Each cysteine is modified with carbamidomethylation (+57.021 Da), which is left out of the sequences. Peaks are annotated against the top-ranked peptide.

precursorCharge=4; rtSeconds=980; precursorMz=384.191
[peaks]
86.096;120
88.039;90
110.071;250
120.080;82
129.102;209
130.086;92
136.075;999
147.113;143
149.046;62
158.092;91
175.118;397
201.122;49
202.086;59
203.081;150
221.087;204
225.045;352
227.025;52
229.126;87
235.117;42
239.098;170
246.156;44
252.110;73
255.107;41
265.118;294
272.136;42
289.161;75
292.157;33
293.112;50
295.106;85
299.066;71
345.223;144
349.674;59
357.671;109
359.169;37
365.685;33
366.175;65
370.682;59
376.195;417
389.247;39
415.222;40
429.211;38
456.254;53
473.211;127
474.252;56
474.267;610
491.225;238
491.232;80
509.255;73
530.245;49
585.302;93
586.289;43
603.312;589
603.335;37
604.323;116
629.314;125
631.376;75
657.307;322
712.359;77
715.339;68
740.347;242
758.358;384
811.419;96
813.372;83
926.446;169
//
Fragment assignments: L/I immonium 86.10, D immonium 88.04, H immonium 110.07, y(1)-NH3 158.09, y(1) 175.12, a(2) 201.12, y(2)-NH3 272.14, y(2) 289.16, y(3)-NH3 359.17, b(3) 366.18, b(7)-H2O++ 370.68, y(3) 376.20, b(8)++ 429.21, y(4)-H2O 473.21, y(4) 491.23, a(6) 629.31, b(6) 657.31, b(7)-H2O 740.35, b(7) 758.36, b(9)-H2O 926.45
Plausible peptides:
1. LDHGPHTVSVDSNR (near certain, 99%)
Elemental formula: C63H100N22O23
Monoisotopic mass: 1532.7332 Da
Matched intensity: 36%
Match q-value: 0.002
Cleavage: one end was not made by the enzyme

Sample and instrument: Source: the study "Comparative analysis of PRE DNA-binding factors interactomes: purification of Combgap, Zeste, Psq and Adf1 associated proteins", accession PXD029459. organism=Drosophila melanogaster. Affinity purification coupled to mass spectrometry was used to identify proteins associated with four Polycomb Response Element DNA-binding factors (Combgap, Psq, Zeste and Adf1) in Drosophila. Nuclear extracts from S2 cells were immunoprecipitated with polyclonal antibodies against each factor or with non-immune rabbit IgG as a control, each in triplicate. Recorded for this sample: strain: S2 cells; material: nuclear extract; extract: immunoprecipitation eluate. The peptides result from digestion with trypsin. The mass spectrometer used for acquisition was Orbitrap Fusion Lumos.